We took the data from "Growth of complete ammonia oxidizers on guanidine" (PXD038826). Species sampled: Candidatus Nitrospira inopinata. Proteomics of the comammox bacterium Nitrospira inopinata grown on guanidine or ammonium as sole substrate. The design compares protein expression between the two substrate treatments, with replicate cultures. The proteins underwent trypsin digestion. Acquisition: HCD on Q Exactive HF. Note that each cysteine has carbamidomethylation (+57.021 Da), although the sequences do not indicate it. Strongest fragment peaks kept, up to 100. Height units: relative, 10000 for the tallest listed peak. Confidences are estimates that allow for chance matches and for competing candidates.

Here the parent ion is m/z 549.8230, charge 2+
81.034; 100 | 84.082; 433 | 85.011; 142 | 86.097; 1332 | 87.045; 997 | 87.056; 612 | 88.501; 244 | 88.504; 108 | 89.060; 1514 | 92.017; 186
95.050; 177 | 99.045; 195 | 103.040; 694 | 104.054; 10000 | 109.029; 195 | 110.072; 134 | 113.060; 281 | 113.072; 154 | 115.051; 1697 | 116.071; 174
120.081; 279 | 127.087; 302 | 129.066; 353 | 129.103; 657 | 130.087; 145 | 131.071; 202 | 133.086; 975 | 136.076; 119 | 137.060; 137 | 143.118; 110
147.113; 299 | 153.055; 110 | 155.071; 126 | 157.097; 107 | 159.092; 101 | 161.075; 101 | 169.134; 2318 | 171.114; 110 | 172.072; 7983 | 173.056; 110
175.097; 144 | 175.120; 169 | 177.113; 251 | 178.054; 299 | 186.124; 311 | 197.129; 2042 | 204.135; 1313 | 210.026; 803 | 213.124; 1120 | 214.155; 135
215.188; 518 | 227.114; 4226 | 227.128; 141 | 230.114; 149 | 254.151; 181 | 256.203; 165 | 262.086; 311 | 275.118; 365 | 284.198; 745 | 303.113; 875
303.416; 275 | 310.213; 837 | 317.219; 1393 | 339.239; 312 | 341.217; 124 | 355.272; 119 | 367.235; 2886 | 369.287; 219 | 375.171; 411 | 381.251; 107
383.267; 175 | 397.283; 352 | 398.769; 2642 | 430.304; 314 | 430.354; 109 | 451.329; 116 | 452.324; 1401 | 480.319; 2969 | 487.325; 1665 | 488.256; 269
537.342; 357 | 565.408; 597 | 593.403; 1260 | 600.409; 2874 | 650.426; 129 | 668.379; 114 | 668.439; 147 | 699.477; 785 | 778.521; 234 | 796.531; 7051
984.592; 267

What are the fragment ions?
{"147.113": "y1", "204.135": "y2", "317.219": "y3", "430.304": "y4", "487.325": "y5", "600.409": "y6", "699.477": "y7", "796.531": "y8", "398.769": "y8++", "984.592": "y10", "115.051": "b1", "172.072": "b2", "303.113": "b3", "129.103": "y1-H2O", "130.087": "y1-NH3", "186.124": "y2-H2O", "87.056": "a1", "275.118": "a3", "143.118": "internal LG-CO", "169.134": "internal PV-CO", "171.114": "internal LG", "197.129": "internal PV", "284.198": "internal LGI", "310.213": "internal PVL", "341.217": "internal GIIG", "367.235": "internal PVLG", "383.267": "internal VLGI", "397.283": "internal LGII", "480.319": "internal PVLGI", "593.403": "internal PVLGII", "84.082": "immonium K-NH3", "86.097": "immonium L/I", "104.054": "immonium M"}

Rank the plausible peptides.
[Carbamyl]-AGMPVLGIIGK [85%]; none of these [15%]

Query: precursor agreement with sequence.
Computed m/z 549.8206, giving +4.3 ppm error.